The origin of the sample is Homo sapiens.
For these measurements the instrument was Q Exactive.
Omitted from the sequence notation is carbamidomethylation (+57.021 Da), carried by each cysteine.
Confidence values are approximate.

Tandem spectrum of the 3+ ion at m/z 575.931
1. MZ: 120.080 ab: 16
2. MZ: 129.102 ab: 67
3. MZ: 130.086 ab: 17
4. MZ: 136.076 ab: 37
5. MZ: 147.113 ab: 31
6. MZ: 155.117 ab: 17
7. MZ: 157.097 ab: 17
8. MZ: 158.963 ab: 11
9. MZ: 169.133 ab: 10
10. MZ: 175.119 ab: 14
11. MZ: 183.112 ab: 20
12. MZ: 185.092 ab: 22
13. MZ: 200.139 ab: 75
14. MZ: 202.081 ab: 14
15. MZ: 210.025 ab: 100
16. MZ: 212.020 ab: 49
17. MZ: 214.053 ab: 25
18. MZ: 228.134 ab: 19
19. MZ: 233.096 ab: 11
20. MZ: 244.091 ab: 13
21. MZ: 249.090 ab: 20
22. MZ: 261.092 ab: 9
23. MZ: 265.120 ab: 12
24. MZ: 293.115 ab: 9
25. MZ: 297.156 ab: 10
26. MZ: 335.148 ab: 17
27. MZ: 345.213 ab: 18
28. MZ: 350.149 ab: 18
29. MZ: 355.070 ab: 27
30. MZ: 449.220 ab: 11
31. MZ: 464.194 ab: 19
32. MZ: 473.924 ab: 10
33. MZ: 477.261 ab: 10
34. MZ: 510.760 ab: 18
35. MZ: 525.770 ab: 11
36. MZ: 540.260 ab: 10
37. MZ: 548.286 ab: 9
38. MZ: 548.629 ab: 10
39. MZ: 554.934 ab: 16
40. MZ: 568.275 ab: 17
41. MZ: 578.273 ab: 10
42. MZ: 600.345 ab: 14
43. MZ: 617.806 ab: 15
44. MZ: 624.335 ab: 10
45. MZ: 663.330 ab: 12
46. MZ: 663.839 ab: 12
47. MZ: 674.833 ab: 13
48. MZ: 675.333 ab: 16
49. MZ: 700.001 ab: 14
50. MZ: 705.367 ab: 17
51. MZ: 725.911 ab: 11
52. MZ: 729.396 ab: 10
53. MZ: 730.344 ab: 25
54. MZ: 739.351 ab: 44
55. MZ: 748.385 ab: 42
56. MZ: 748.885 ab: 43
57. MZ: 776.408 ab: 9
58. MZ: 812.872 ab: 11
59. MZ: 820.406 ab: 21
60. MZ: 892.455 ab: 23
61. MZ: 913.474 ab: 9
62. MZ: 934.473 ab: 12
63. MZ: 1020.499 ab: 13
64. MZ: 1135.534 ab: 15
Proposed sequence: TM(+15.99)ENVDSLDKLECR
Confidence: very strong, 99%
PTMs: oxidation on M2
Elemental formula: C68H116N20O28S2
Matched intensity: 25%
Protein: Paired amphipathic helix protein Sin3a (SIN3A, Q96ST3)
Protein positions: 1155-1168
Taxon: Homo sapiens
Precursor neutral mass: 1724.771 Da
Order not shown by the fragments: S7-L8, K10-L11
Fragment assignments:
  175.12 y1
  185.09 b2-CH4SO
  249.09 b2
  335.15 y2
  464.19 y3
  510.76 y8++
  568.28 y9++
  617.81 y10++
  674.83 y11++
  675.33 y11++ 13C
  705.37 y5
  730.34 y12-H2O++
  739.35 y12++
  812.87 y13++
  820.41 y6
  1020.50 y8
  1135.53 y9